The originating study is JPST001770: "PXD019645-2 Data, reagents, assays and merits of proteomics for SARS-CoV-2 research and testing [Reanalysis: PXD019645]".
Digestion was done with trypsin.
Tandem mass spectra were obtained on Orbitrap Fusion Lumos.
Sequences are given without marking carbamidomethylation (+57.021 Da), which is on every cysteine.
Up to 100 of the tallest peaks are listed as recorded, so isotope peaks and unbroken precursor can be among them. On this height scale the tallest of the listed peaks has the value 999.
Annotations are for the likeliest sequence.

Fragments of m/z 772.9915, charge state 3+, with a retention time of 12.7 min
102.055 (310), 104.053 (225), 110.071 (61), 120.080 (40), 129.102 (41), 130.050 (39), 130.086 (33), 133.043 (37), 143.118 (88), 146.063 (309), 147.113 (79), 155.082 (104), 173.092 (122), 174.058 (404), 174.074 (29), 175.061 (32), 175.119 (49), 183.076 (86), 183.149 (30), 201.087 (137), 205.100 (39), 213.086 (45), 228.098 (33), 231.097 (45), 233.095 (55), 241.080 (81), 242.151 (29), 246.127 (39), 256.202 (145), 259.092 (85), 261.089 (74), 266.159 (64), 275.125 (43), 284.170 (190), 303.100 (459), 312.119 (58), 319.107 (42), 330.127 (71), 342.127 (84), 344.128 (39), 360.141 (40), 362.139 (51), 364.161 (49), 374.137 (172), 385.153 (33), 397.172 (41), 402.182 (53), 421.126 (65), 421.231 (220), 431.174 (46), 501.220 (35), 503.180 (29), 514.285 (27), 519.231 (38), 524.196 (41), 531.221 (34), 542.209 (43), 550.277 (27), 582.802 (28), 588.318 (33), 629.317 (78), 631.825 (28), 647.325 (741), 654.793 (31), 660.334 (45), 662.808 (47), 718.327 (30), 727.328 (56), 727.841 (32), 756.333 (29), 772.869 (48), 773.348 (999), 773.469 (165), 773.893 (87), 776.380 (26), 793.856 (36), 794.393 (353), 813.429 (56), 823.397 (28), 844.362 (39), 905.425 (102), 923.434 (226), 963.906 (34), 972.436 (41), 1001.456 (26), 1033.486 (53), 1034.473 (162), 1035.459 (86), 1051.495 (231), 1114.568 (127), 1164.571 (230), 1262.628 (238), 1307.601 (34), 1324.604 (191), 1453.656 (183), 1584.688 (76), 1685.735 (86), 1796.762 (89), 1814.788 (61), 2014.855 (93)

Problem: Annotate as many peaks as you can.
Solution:
147.113: y1 +K
284.170: y2 +H
421.231: y3 +H
550.277: y4 +E
647.325: y5 +P
794.393: y6 +F
923.434: y7 +E
1051.495: y8 +Q
1164.571: y9 +L
582.802: y9²⁺
1324.604: y10 +C
662.808: y10²⁺
1453.656: y11 +E
727.328: y11²⁺
1584.688: y12 +M
1685.735: y13 +T
1814.788: y14 +E
2014.855: y16 +AE
174.058: b1 +[Acetyl]-M
303.100: b2 +E
374.137: b3 +A
503.180: b4 +E
129.102: y1-H2O
130.086: y1-NH3
266.159: y2-H2O
629.317: y5-H2O
776.380: y6-H2O
905.425: y7-H2O
1033.486: y8-H2O
1034.473: y8-NH3
718.327: y11-H2O²⁺
1796.762: y14-H2O
963.906: y15-NH3²⁺
146.063: a1
173.092: int(EA-CO)
183.076: int(EA-H2O)
201.087: int(EA)
205.100: int(TM-CO)
213.086: int(ET-H2O)
231.097: int(ET)
233.095: int(TM)
241.080: int(EE-H2O)
242.151: int(LQ)
259.092: int(EE)
261.089: int(ME)
275.125: int(HH)
312.119: int(EAE-H2O)
330.127: int(EAE)
342.127: int(EET-H2O)
344.128: int(ETM-H2O)
360.141: int(EET)
362.139: int(ETM)
364.161: int(PEH)
402.182: int(CLQ)
431.174: int(AEET)
501.220: int(PEHH)
531.221: int(ECLQ)
102.055: imm. E
104.053: imm. M
110.071: imm. H
120.080: imm. F
133.043: imm. C(cam)
175.061: b1 iso1

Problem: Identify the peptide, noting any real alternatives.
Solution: [Acetyl]-MEAEETMECLQEFPEHHK 99%

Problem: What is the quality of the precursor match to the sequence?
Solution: A theoretical m/z of 772.9905 puts the error at +1.3 ppm.